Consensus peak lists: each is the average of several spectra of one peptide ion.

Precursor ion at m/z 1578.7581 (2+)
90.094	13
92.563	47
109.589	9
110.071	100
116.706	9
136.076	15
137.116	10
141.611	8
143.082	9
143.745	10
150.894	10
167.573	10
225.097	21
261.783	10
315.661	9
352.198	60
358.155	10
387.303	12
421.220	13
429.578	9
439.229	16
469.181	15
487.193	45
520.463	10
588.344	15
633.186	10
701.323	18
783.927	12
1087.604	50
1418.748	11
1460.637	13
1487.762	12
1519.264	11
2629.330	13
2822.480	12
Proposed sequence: TLHSFDPC[+57.0215]LACSTHVLGDDGSELISVQVR (prob. 60%)
Annotated peaks: 110.071 -> Imm-H, 352.198 -> b3, 1087.604 -> y10, 487.193 -> internal HSFD, 225.097 -> internal HS, 701.323 -> b6, 439.229 -> b4, 588.344 -> y5, 421.220 -> b4-H2O, 1487.762 -> y14

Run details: Species of origin: Escherichia coli. Fragmentation technique: HCD.